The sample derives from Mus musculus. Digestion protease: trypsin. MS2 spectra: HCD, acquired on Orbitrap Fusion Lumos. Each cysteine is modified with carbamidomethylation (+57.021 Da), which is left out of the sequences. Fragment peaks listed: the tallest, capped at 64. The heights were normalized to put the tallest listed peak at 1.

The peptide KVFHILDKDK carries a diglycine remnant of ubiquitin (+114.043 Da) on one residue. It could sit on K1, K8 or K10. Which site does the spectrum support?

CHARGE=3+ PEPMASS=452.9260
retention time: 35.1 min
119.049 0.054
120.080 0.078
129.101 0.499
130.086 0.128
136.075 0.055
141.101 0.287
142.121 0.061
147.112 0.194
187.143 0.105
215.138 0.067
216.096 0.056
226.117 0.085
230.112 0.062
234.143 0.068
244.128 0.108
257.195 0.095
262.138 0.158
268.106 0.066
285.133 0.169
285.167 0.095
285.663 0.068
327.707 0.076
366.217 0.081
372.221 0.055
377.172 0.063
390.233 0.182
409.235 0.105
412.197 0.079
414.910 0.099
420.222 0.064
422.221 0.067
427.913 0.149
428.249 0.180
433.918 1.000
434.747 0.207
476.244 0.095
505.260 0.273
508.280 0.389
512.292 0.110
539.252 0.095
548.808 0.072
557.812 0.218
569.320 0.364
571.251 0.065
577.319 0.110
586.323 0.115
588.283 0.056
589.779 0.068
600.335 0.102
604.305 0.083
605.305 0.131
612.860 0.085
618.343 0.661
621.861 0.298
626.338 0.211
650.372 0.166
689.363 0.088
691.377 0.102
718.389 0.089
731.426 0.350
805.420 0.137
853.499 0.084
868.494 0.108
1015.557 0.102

On the basis of y8^2+ at 508.280, y5 at 618.343 and y6 at 731.426, the site that fits is K1, not K8. y8^2+ at 508.280, y5 at 618.343 and y6 at 731.426: consistent with K1, not with K10. Localized to K1: K(gg)VFHILDKDK.

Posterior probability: 99%
Marked peaks:
mz,ion
147.112,y1
262.138,y2
390.233,y3
505.260,y4
618.343,y5
731.426,y6
366.217,y6^2+
434.747,y7^2+
1015.557,y8
508.280,y8^2+
557.812,y9^2+
626.338,b4
129.101,y1-H2O
130.086,y1-NH3
244.128,y2-H2O
372.221,y3-H2O
600.335,y5-H2O
548.808,y9-H2O^2+
120.080,Imm-F